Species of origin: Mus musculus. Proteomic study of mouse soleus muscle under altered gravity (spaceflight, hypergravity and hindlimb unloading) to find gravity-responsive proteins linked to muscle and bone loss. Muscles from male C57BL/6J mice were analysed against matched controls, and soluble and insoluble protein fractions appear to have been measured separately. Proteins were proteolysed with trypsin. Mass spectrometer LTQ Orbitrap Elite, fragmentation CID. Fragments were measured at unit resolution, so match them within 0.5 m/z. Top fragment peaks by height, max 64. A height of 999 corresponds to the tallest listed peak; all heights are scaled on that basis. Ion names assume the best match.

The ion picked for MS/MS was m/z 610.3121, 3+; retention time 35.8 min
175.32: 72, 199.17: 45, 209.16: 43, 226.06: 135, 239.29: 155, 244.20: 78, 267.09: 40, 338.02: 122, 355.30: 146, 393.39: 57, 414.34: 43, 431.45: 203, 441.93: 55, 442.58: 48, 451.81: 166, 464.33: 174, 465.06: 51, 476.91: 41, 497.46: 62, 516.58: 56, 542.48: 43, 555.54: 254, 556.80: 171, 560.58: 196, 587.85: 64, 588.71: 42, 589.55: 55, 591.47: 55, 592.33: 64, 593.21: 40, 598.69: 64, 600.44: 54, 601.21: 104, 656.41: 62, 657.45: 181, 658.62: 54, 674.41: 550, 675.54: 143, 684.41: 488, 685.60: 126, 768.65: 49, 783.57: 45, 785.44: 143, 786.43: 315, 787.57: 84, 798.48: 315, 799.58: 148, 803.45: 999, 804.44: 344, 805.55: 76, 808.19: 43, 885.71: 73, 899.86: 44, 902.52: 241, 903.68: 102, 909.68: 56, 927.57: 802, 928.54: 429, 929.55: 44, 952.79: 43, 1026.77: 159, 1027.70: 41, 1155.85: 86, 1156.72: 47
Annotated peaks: 175.32 y1 +R, 431.45 y3 +QK, 560.58 y4 +E, 674.41 y5 +N, 338.02 y5++, 803.45 y6 +E, 902.52 y7 +V, 451.81 y7++, 516.58 y8++ +E, 555.54 b4, 684.41 b5 +E, 798.48 b6 +N, 927.57 b7 +E, 464.33 b7++, 542.48 y4-H2O, 657.45 y5-NH3, 785.44 y6-H2O, 786.43 y6-NH3, 658.62 y5-NH3 iso1, 675.54 y5 iso1, 685.60 b5 iso1, 787.57 y6-NH3 iso1, 799.58 b6 iso1, 804.44 y6 iso1, 903.68 y7 iso1, 928.54 b7 iso1
ID: [Carbamidomethyl]-VRELENEVENEQKR
ID confidence: 0.65
Competing matches: VRE[Carbamidomethyl]LENEVENEQKR 0.20
Too few site-determining ions to place the modification firmly.
Source protein: Myosin-4 (Myh4, Q5SX39) | Location: 1823-1836 | Observed mass: 1827.914 Da